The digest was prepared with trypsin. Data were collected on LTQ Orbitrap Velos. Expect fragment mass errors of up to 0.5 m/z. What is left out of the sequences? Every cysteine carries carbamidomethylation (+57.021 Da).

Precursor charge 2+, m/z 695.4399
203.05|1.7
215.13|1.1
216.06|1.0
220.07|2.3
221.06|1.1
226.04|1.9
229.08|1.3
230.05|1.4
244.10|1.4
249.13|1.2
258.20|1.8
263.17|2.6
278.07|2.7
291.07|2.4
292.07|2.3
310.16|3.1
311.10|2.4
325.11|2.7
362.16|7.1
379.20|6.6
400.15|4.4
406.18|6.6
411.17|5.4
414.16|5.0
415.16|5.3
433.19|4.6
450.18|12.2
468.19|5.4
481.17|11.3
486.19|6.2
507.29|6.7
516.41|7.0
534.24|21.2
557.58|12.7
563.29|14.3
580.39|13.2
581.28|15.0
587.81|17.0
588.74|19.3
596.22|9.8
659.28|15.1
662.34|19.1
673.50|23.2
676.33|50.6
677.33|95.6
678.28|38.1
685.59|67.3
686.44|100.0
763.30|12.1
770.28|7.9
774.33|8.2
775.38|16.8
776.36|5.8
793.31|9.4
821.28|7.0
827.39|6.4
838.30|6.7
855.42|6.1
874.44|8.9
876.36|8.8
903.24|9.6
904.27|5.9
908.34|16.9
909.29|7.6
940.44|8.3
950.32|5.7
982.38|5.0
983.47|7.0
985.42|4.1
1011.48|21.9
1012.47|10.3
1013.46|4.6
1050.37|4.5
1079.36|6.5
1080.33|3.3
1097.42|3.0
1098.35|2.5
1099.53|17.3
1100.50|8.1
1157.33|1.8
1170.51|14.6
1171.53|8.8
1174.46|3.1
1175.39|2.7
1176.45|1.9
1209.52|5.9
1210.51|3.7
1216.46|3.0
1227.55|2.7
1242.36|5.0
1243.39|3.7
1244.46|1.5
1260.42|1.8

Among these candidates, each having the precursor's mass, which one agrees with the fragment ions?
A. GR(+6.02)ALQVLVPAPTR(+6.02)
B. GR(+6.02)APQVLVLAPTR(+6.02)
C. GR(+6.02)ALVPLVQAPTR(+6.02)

GR(+6.02)APQVLVLAPTR(+6.02), candidate B.

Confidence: 99%
Peak annotations: {"203.05": "b2-17", "220.07": "b2", "263.17": "a3", "291.07": "b3", "362.16": "y3-17", "379.20": "y3", "433.19": "y4-17", "450.18": "y4", "563.29": "y5", "662.34": "y6", "686.44": "prec-18^2", "775.38": "y7", "776.36": "y7 13C", "827.39": "b8", "874.44": "y8", "940.44": "b9", "985.42": "y9-17", "1011.48": "b10", "1012.47": "b10 13C", "1099.53": "y10", "1100.50": "y10 13C", "1170.51": "y11", "1171.53": "y11 13C", "1209.52": "b12", "1210.51": "b12 13C"}